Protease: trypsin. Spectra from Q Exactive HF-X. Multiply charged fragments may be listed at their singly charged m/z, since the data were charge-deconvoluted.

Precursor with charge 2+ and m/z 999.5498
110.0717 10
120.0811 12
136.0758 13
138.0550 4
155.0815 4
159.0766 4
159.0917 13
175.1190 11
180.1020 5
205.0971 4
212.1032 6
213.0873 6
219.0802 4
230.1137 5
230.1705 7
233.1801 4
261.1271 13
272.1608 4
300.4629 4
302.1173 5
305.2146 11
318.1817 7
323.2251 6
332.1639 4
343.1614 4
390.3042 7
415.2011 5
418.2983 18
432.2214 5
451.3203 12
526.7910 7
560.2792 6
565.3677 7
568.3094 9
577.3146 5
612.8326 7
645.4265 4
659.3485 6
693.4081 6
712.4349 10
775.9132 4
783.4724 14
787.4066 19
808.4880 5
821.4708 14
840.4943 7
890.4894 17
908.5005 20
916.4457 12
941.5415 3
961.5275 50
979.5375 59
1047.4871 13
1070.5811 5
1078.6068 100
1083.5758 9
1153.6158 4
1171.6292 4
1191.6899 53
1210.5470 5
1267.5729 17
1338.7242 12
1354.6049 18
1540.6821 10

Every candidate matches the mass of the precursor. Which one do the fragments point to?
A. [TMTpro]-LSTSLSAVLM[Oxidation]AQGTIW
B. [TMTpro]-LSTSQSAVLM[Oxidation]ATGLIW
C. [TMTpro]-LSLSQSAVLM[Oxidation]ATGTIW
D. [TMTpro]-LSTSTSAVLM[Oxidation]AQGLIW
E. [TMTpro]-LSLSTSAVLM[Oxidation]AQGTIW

[TMTpro]-LSTSQSAVLM[Oxidation]ATGLIW, choice B.

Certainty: near certain
Peaks accounted for:
| m/z | ion |
|---|---|
| 205.0971 | y1 |
| 318.1817 | y2 |
| 418.2983 | b1 |
| 693.4081 | b4 |
| 821.4708 | b5 |
| 908.5005 | b6 |
| 979.5375 | b7 |
| 1078.6068 | b8 |
| 1191.6899 | b9 |
| 1338.7242 | b10 |
| 890.4894 | b6-18 |
| 961.5275 | b7-18 |
| 390.3042 | a1 |
| 159.0766 | int(SA) |
| 212.1032 | int(ATG-18) |
| 219.0802 | int(M[Oxidation]A) |
| 230.1137 | int(ATG) |
| 261.1271 | int(LM[Oxidation]) |
| 272.1608 | int(TGL) |
| 332.1639 | int(LM[Oxidation]A) |
| 159.0917 | imm W |
| 305.2146 | intact tag |